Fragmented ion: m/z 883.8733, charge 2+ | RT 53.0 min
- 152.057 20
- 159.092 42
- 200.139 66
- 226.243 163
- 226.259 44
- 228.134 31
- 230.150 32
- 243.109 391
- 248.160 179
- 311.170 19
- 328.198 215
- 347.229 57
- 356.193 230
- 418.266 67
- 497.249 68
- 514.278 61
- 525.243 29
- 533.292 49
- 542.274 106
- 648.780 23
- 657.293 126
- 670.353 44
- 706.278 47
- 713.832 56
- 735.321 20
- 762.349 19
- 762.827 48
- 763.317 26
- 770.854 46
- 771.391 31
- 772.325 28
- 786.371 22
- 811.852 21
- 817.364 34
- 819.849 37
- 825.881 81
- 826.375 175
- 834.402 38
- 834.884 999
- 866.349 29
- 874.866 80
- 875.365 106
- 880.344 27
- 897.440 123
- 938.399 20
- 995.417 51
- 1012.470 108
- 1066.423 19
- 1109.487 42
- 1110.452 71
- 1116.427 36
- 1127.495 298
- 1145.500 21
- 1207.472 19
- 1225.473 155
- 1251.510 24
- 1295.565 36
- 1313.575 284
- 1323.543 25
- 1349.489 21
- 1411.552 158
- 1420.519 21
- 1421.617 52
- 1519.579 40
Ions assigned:
248.16  y2
347.23  y3
418.27  y4
533.29  y5
670.35  y6
771.39  y7
938.40  y8
995.42  y9
1110.45  y10
1225.47  y11
1411.55  y12
706.28  y12(2+)
762.83  y13(2+)
819.85  y14(2+)
243.11  b3
356.19  b4
542.27  b5
657.29  b6
772.33  b7
1349.49  b12
1420.52  b13
1519.58  b14
230.15  y2-H2O
897.44  y9-H3PO4
1012.47  y10-H3PO4
1127.50  y11-H3PO4
1207.47  y11-H2O
1313.58  y12-H3PO4
713.83  y13-H3PO4(2+)
770.85  y14-H3PO4(2+)
525.24  b5-NH3
1251.51  b12-H3PO4
1421.62  b14-H3PO4
328.20  a4
514.28  a5
834.88  p-H3PO4(2+)
874.87  p-H2O(2+)
875.37  p-NH3(2+)
200.14  internal-NL-CO
228.13  internal-NL
159.09  Imm-W
Proposed sequence: GANLWDDGS[Phospho]THDAVTK
Estimated confidence: 90%
Competing matches: GANLWDDGST[Phospho]HDAVTK, probability 10%
The peaks do not settle the modification site.
Elemental formula: C71H108N21O30P
Calculated monoisotopic mass: 1765.7309 Da
Precursor error: +0.7 ppm
Intensity explained: 82%
Bond coverage: 13 of 15
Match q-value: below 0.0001
Precursor neutral mass: 1765.732 Da

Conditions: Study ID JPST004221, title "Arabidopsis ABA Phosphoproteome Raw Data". The sample derives from Arabidopsis thaliana. Conditions of this sample: strain: Col-0; genotype: wild type; material: root; treatment: abscisic acid (ABA); dose: 50 µM; time: 0 min; extract: phosphopeptide enrichment (HAMMOC). Protease for the digest: trypsin. Run on Q Exactive, fragmented with HCD.